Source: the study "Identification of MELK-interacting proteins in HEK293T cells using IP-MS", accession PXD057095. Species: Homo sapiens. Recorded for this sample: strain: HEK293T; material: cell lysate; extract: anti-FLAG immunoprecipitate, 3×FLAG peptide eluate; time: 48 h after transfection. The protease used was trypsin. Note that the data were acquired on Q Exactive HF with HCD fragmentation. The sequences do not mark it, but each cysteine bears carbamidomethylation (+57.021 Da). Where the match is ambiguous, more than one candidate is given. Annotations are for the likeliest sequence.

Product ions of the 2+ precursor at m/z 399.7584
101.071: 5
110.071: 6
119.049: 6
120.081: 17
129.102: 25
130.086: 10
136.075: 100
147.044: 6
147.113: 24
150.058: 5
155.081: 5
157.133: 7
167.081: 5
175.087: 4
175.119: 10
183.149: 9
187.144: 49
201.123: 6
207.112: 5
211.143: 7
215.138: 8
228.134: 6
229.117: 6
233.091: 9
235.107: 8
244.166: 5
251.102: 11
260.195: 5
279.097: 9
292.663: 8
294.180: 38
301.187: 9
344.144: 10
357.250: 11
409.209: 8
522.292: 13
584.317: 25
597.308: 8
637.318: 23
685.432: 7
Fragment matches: y(1) +K (147.11), y(2) +L (260.20), y(3) +P (357.25), y(6) +NLT (685.43), b(2) +IN (228.13), y(1)-H2O (129.10), y(1)-NH3 (130.09), b(5)-NH3 (522.29)
Hits:
- INLTPLK (high)
Elemental formula: C37H67N9O10; Precursor mass error: +1.4 ppm; Intensity explained: 19%; Protein: Chromatin assembly factor 1 subunit B (CHAF1B, Q13112); Residues: 500-506; Measured neutral mass: 797.502 Da; Residues the ladder does not order: L3-T4